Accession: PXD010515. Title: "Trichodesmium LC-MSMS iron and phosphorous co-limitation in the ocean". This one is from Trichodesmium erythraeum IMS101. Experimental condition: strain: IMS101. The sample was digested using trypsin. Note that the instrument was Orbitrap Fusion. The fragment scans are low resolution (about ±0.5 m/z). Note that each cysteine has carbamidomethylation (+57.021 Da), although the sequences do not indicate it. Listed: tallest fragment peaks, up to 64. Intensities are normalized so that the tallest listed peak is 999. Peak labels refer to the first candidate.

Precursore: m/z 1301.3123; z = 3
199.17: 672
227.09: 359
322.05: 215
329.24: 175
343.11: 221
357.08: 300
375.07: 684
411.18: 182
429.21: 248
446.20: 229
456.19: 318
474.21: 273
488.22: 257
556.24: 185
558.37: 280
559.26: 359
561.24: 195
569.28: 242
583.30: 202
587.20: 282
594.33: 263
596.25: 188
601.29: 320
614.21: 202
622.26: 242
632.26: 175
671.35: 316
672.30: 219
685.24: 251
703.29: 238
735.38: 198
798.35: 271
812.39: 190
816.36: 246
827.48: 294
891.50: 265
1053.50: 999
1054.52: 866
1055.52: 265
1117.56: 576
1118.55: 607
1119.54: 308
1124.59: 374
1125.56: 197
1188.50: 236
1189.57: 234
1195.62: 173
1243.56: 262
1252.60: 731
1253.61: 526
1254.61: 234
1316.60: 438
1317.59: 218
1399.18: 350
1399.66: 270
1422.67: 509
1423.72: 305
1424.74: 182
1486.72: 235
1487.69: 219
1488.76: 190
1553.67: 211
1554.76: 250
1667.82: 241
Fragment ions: 322.05 (y2 +M(+15.99)R), 622.26 (y6), 735.38 (y7 +I), 891.50 (y9 +GV), 1117.56 (y11 +PE), 559.26 (y11(2+)), 1188.50 (y12 +A), 1316.60 (y14 +GA), 1486.72 (y16 +GI), 227.09 (b2 +LI), 429.21 (b4 +SD), 601.29 (b6 +GD), 375.07 (y3-H2O), 816.36 (y8-H2O), 411.18 (b4-H2O), 583.30 (b6-H2O), 199.17 (a2), 446.20 (y4-H2O or y9(2+)), 1317.59 (y14+i), 1487.69 (y16+i)
Peptide call: LISDGDVSAAISCAFAGTNIHALMGIGAAPEGVISAAAM(+15.99)R
Probability correct: 90%
Molecular formula: C166H273N47O55S3; Calculated monoisotopic mass: 3900.9172 Da; Share of listed intensity explained: 32%; Bonds covered: 11 of 39; Neutral mass: 3900.915 Da